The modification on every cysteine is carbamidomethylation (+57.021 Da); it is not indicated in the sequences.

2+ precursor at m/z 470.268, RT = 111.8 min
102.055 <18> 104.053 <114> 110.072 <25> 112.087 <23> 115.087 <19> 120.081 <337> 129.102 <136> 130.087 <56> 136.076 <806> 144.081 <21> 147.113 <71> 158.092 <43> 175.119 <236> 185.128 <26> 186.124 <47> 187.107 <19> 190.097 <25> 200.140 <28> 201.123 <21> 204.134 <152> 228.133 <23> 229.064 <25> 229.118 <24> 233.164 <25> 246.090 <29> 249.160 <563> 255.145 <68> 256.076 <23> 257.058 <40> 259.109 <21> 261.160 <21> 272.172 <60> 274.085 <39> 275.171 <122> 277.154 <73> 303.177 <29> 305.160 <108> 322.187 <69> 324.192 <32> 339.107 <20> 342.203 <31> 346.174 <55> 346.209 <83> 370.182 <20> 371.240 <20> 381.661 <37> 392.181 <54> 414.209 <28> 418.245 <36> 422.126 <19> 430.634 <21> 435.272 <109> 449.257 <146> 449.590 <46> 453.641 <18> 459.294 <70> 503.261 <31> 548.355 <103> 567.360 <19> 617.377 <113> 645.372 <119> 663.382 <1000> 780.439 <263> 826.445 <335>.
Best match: LYS[+27.9949]LLFR
Confidence: 90%
PTMs: formylation on S3 | Molecular formula: C46H70N10O11 | Monoisotopic mass: 938.5226 Da | Matched intensity: 65% | Cleavages seen: 6 of 6 | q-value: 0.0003 | Organism: Mus musculus | Order not fixed by the main ion series: none
Interpreted peaks:
102.055 <18>[unassigned] 104.053 <114>[unassigned] 110.072 <25>[unassigned] 112.087 <23>[imm R-NH3] 115.087 <19>[unassigned] 120.081 <337>[imm F] 129.102 <136>[unassigned] 130.087 <56>[unassigned] 136.076 <806>[imm Y] 144.081 <21>[unassigned] 147.113 <71>[unassigned] 158.092 <43>[y1-NH3+] 175.119 <236>[y1+] 185.128 <26>[unassigned] 186.124 <47>[unassigned] 187.107 <19>[unassigned] 190.097 <25>[unassigned] 200.140 <28>[unassigned] 201.123 <21>[internal-S[+27.9949]L-CO] 204.134 <152>[unassigned] 228.133 <23>[unassigned] 229.064 <25>[unassigned] 229.118 <24>[internal-S[+27.9949]L] 233.164 <25>[internal-LF-CO] 246.090 <29>[unassigned] 249.160 <563>[a2+] 255.145 <68>[unassigned] 256.076 <23>[unassigned] 257.058 <40>[unassigned] 259.109 <21>[unassigned] 261.160 <21>[internal-LF] 272.172 <60>[unassigned] 274.085 <39>[unassigned] 275.171 <122>[unassigned] 277.154 <73>[b2+] 303.177 <29>[unassigned] 305.160 <108>[y2-NH3+] 322.187 <69>[y2+] 324.192 <32>[internal-S[+27.9949]LL-H2O] 339.107 <20>[unassigned] 342.203 <31>[internal-S[+27.9949]LL] 346.174 <55>[unassigned] 346.209 <83>[unassigned] 370.182 <20>[unassigned] 371.240 <20>[unassigned] 381.661 <37>[unassigned] 392.181 <54>[b3+] 414.209 <28>[unassigned] 418.245 <36>[y3-NH3+] 422.126 <19>[unassigned] 430.634 <21>[unassigned] 435.272 <109>[y3+] 449.257 <146>[unassigned] 449.590 <46>[unassigned] 453.641 <18>[unassigned] 459.294 <70>[unassigned] 503.261 <31>[unassigned] 548.355 <103>[y4+] 567.360 <19>[unassigned] 617.377 <113>[unassigned] 645.372 <119>[y5-H2O+] 663.382 <1000>[y5+] 780.439 <263>[unassigned] 826.445 <335>[y6+].

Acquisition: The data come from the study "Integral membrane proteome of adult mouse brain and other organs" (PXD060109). organism=Mus musculus. Sample conditions: genotype: wild type; material: skeletal muscle; extract: integral membrane fraction (carbonate-extracted); time: adult. Protein digestion was performed with trypsin.